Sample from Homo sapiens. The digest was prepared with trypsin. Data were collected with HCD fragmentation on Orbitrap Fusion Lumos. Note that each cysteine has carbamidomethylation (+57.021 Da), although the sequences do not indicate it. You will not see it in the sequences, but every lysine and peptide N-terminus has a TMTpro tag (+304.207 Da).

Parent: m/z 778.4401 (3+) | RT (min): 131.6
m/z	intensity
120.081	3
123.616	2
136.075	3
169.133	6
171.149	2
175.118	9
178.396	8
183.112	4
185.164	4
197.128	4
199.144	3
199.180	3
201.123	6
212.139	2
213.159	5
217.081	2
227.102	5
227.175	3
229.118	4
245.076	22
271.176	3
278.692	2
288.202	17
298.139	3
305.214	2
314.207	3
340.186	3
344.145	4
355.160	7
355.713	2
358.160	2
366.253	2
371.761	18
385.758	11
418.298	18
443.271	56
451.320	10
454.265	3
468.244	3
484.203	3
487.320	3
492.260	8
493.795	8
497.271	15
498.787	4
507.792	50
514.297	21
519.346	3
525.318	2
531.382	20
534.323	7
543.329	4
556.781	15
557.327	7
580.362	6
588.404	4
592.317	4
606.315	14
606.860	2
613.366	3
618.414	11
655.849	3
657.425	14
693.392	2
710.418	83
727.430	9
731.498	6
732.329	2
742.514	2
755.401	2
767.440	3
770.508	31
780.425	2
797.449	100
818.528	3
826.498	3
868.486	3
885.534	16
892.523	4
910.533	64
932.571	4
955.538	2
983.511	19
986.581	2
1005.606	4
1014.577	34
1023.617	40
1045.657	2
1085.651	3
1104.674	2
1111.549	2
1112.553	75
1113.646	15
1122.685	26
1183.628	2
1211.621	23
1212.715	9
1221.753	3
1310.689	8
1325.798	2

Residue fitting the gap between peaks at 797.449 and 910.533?
Taking the difference yields 113.084, in agreement with leucine or isoleucine (L/I), residue mass 113.084.

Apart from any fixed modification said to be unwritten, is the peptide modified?
Yes, the peptide bears phosphorylation on S4.

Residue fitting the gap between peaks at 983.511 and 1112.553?
Here the gap is 129.042, a match for glutamate (E) with its residue mass of 129.043.

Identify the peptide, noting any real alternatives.
LLGS[Phospho]LDEVVLLSPVPELR
Match probability: 99%

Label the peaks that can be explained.
internal PV-CO: 169.133
internal VV-CO: 171.149
y1: 175.118
internal LS-H2O: 183.112
internal VL-CO: 185.164
internal PV: 197.128
internal VV: 199.144
internal LL-CO: 199.180
internal LS: 201.123
internal VL: 213.159
internal DE-CO: 217.081
internal PE: 227.102
internal LL: 227.175
internal LD: 229.118
internal DE: 245.076
y2-NH3: 271.176
y2: 288.202
whole tag: 305.214
internal LLS: 314.207
internal PEL: 340.186
internal DEV: 344.145
y6^2: 355.713
internal LDE: 358.160
b1: 418.298
y4-NH3: 497.271
y4: 514.297
b2: 531.382
b3: 588.404
y5: 613.366
b4-H3PO4: 657.425
y6-NH3: 693.392
y6: 710.418
b4: 755.401
b5-H3PO4: 770.508
y7-NH3: 780.425
y7: 797.449
b5: 868.486
b6-H3PO4: 885.534
y8-H2O: 892.523
y8: 910.533
b6: 983.511
y9-H2O: 1005.606
b7-H3PO4: 1014.577
y9: 1023.617
y10-H2O: 1104.674
b7: 1112.553
b8-H3PO4: 1113.646
y10: 1122.685
a8: 1183.628
b8: 1211.621
b9-H3PO4: 1212.715
y11: 1221.753
b9: 1310.689
b10-H3PO4: 1325.798

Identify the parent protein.
Anaphase-promoting complex subunit 1 (ANAPC1, Q9H1A4), residues 544 to 561.

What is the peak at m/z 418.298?
m/z 418.298 is labelled b1, which refers to the first residue (L), charge 1+.

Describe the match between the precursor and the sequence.
The calculated value is m/z 778.4399, and the resulting error is +0.2 ppm.